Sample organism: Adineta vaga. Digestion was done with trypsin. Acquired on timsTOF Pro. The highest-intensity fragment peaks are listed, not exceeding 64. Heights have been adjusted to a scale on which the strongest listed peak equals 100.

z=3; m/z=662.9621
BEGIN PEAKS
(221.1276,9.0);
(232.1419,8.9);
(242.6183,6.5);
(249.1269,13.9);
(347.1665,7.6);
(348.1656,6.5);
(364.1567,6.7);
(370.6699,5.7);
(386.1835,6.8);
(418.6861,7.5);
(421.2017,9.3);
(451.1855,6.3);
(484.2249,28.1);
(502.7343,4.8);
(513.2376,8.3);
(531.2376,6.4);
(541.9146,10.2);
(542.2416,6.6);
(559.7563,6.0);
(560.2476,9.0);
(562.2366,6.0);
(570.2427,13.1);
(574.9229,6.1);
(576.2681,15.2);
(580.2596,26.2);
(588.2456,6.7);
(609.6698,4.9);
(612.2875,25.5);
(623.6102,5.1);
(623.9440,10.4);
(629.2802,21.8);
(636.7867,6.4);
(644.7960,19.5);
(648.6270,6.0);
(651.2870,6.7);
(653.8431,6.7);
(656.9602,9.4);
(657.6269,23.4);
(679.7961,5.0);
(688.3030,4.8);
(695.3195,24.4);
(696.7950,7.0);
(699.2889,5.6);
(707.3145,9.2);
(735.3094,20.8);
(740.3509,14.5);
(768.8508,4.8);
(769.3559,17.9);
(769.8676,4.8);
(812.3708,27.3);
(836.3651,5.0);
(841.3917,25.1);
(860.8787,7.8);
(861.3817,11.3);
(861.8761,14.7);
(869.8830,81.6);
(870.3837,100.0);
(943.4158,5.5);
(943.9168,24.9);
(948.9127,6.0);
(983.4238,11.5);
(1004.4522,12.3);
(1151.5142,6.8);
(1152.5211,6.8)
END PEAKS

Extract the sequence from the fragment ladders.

The precursor sits at m/z 662.9621 with charge 3+, so the neutral mass is 1985.864 Da.

y ladder from the C-terminus, baseline water + proton = 19.018:
y2 232.1419: +213.1241 = a gap (could be G + R, or N + V, in either order)
y3 347.1665: +115.0246 = maybe D
y4 484.2249: +137.0584 = H
y5 612.2875: +128.0626 = Q
y6 740.3509: +128.0634 = Q
y7 841.3917: +101.0408 = T
y8 1004.4522: +163.0605 = Y
y9 1151.5142: +147.0620 = F
From the last y ion to the whole peptide (MH+): 835.36 = a gap (residues unknown)

b series, N-terminal end first, starting from the mass of a proton (1.007):
b2 249.1269: +248.1196 = a gap (could be F + T, in either order)
b3 364.1567: +115.0298 = D
b4 451.1855: +87.0288 = S
b6 699.2889: +248.1034 = a gap (could be F + T, in either order)
b7 836.3651: +137.0762 = H
b8 983.4238: +147.0587 = F

What the steps support is [248.1196]DS[248.1034]HFYTQQH[115.0246][213.1241]; they leave the rest open.

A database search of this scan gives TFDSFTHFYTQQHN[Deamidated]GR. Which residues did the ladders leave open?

248.1196 = TF (calculated 248.116)
248.1034 = FT (calculated 248.116)
115.0246 = N[Deamidated] (calculated 115.027)
213.1241 = GR (calculated 213.123)
The whole peptide comes to 1985.866 Da, against 1985.864 measured.

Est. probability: 0.98
Ion assignments: 870.3837 is y14^2 isotope, 869.8830 is y14^2, 484.2249 is y4, 812.3708 is y13^2, 580.2596 is y14^3, 612.2875 is y5, 841.3917 is y7, 695.3195 is y11^2, 629.2802 is y15^3, 644.7960 is y10^2, 576.2681 is y9^2, 861.8761 is y14-NH3^2 isotope, 740.3509 is y6, 249.1269 is b2, 1004.4522 is y8, 983.4238 is b8, 861.3817 is y14-NH3^2, 541.9146 is y13^3, 656.9602 is precursor-H2O^3, 421.2017 is y7^2, 221.1276 is a2, 232.1419 is y2, 860.8787 is y14-H2O^2, 347.1665 is y3, 418.6861 is b7^2, 386.1835 is internal FTH, 1151.5142 is y9, 1152.5211 is y9 isotope, 364.1567 is b3, 242.6183 is y4^2, 451.1855 is b4, 370.6699 is y6^2, 699.2889 is b6, 943.4158 is y15^2, 679.7961 is b11-NH3^2, 836.3651 is b7, 688.3030 is b11^2, 768.8508 is y12^2, 502.7343 is y8^2